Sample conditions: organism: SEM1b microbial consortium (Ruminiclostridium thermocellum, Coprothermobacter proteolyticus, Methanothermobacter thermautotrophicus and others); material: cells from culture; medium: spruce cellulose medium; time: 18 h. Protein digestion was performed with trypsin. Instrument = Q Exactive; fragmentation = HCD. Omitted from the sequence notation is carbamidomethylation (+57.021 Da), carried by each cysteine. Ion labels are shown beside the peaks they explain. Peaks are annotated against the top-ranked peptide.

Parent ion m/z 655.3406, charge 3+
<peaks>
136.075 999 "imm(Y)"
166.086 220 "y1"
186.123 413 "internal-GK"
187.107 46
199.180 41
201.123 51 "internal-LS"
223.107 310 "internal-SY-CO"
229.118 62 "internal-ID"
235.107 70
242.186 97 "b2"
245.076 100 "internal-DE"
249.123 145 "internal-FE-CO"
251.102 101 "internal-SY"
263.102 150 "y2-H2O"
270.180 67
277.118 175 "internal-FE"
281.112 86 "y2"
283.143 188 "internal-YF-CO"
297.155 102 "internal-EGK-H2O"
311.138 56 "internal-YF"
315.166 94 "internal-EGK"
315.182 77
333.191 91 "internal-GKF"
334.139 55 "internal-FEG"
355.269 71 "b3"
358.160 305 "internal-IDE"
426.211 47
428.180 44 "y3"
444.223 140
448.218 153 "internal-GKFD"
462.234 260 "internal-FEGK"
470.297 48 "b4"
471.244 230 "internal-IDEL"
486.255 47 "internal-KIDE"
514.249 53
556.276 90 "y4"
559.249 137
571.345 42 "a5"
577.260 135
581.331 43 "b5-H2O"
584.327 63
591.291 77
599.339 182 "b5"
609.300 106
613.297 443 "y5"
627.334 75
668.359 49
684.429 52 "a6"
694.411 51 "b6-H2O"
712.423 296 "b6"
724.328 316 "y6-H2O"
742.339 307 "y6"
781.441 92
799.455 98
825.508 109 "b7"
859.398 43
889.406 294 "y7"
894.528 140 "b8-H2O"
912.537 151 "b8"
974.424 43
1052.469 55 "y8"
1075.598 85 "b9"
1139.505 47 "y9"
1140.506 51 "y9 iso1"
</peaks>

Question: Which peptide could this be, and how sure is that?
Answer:
  IKIDELLSYFEGKFDF	secure